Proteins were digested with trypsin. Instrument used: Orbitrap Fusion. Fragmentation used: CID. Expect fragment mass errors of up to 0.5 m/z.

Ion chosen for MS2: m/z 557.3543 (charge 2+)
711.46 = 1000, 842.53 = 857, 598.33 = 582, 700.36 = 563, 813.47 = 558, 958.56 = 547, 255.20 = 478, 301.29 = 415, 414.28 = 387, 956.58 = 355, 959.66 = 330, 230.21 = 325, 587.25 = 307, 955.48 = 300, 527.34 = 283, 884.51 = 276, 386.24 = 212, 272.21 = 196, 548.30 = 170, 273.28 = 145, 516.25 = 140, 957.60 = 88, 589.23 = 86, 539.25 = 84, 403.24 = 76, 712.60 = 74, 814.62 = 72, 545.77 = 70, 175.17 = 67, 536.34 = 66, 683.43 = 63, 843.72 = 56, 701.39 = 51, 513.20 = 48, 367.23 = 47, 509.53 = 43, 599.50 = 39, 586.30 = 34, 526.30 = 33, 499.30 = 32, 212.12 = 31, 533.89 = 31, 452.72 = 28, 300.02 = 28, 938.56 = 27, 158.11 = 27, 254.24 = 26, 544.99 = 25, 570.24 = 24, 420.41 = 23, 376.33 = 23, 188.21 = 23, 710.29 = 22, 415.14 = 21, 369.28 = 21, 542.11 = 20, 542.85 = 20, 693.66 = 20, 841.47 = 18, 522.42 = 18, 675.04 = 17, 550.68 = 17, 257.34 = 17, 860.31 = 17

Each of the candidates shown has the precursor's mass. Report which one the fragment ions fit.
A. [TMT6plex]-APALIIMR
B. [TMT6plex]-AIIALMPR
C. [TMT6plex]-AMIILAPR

[TMT6plex]-AIIALMPR, option B.

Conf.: almost certain, 99%
Matched peaks:
y1-17 158.11
y1 175.17
y2 272.21
b1 301.29
a2 386.24
y3 403.24
b2 414.28
b2 13C 415.14
y4 516.25
b3 527.34
parent-18^2 548.30
y5-17 570.24
y5 587.25
b4 598.33
b4 13C 599.50
y6 700.36
y6 13C 701.39
b5 711.46
b5 13C 712.60
y7 813.47
y7 13C 814.62
b6 842.53
b6 13C 843.72